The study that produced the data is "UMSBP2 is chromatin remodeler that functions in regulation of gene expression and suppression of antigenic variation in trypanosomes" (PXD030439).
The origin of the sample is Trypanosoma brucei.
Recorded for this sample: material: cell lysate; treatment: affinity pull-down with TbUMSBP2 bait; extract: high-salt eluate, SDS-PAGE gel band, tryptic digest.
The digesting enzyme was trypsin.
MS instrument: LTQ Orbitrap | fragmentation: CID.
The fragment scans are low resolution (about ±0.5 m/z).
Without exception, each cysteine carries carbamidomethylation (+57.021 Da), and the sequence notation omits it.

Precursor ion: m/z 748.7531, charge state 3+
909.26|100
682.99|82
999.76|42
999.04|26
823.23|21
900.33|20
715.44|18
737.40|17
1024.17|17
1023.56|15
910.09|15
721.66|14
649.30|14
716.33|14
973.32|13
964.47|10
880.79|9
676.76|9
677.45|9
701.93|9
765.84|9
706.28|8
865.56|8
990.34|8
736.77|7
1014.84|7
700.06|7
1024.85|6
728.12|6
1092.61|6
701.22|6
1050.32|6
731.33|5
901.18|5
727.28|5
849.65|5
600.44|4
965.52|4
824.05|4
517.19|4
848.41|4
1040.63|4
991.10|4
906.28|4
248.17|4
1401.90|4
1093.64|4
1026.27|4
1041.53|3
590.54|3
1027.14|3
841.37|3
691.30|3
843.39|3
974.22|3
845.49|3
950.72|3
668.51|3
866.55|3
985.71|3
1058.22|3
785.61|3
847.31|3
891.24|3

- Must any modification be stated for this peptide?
  No, none to report.

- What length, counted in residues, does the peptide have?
  It has 20 residues.

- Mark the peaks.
  248.17: y_2; 590.54: y_5; 737.40: y_6; 865.56: y_7; 964.47: y_8; 1092.61: y_9; 1401.90: y_12; 765.84: y_13++; 823.23: y_14++; 880.79: y_15++; 909.26: y_16++; 973.32: y_17++; 649.30: y_17+++; 1023.56: y_18++; 682.99: y_18+++; 600.44: b_6; 715.44: b_7; 843.39: b_8; 906.28: b_16++; 999.04: b_18++; 848.41: y_7-NH3; 990.34: b_18-H2O++; 900.33: y_16-H2O++ or y_16-NH3++; 866.55: y_7 13C; 965.52: y_8 13C; 1093.64: y_9 13C

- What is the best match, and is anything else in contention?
  VVTKGDDKPVIQVQFRGETK
Match confidence: 0.99
Alternative assignments: none

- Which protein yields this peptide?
  Heat shock 70 kDa protein 4 (P11145), residues 94 to 113.